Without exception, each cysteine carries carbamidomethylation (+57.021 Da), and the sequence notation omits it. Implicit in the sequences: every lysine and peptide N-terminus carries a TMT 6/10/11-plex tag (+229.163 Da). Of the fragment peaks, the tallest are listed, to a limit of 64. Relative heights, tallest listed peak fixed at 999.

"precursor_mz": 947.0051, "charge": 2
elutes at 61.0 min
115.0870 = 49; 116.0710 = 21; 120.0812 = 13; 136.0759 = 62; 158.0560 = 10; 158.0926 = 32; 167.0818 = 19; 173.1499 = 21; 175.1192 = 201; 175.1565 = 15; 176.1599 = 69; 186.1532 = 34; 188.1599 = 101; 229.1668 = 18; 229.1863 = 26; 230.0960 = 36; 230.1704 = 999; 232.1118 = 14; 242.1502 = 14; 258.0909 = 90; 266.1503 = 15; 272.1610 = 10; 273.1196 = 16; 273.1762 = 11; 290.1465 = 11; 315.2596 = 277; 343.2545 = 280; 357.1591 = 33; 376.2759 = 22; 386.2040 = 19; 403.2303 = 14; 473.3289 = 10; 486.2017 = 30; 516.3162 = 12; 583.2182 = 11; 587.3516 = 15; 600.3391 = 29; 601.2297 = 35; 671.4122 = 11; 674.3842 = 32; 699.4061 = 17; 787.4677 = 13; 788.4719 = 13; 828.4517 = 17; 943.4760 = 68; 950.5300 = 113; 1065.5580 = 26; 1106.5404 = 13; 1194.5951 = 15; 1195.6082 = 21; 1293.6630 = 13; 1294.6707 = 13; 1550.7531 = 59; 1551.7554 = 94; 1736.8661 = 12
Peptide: LPCVEDYLSAILN(+0.98)R, probability 99%
Theoretical neutral mass: 1891.9916 Da
Precursor mass error: +2.1 ppm
Bonds covered: 12 of 13
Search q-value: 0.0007
Precursor neutral mass: 1891.996 Da
Peaks accounted for: 230.1704 [intact tag] | 343.2545 [b1] | 315.2596 [a1] | 175.1192 [y1] | 950.5300 [y8] | 1551.7554 [y13 isotope] | 258.0909 [internal-PC] | 943.4760 [b6] | 136.0759 [immonium Y] | 1550.7531 [y13] | 230.0960 [internal-PC-CO] | 601.2297 [internal-PCVED] | 357.1591 [internal-PCV] | 158.0926 [y1-NH3] | 674.3842 [y6] | 486.2017 [internal-PCVE] | 600.3391 [b3] | 1065.5580 [y9] | 1195.6082 [y10 isotope] | 386.2040 [y3-NH3] | 828.4517 [b5] | 699.4061 [b4] | 273.1196 [y2-NH3] | 1194.5951 [y10] | 587.3516 [y5] | 403.2303 [y3] | 1106.5404 [b7] | 1294.6707 [y11 isotope] | 1293.6630 [y11] | 787.4677 [y7] | 516.3162 [y4] | 290.1465 [y2] | 671.4122 [a4] | 272.1610 [internal-LSA]

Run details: The sample originates from Mus musculus. Peptides were generated by digestion with trypsin. Fragmentation: HCD; instrument: Q Exactive.